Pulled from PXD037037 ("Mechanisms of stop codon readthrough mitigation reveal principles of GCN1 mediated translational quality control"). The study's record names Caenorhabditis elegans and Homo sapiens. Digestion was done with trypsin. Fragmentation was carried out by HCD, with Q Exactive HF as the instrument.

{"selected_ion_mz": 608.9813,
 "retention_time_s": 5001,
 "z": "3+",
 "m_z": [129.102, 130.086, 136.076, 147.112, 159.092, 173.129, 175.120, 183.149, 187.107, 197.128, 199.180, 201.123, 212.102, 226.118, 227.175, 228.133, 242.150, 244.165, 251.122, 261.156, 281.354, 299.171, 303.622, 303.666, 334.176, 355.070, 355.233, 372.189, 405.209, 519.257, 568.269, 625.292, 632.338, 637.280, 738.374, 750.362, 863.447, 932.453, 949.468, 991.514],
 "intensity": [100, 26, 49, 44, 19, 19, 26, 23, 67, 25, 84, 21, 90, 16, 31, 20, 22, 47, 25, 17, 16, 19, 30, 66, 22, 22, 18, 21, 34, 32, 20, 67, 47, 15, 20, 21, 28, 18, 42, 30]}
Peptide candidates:
#1 FK[Carboxymethyl]GQILMPNIGYGSNK (prob. 75%)
#2 anything else (prob. 25%)
Precursor neutral mass: 1823.922 Da
Fragment assignments:
- y(1)-H2O, 129.102
- y(1)-NH3, 130.086
- imm. Y, 136.076
- y(1), 147.112
- b(4)-H2O²⁺, 251.122
- y(2), 261.156
- int. GQI, 299.171
- b(2), 334.176
- int. QIL, 355.233
- int. K[Carboxymethyl]GQ, 372.189
- y(4), 405.209
- b(4), 519.257
- y(5), 568.269
- y(6), 625.292
- b(5), 632.338
- y(7), 738.374
- y(9)-NH3, 932.453
- y(9), 949.468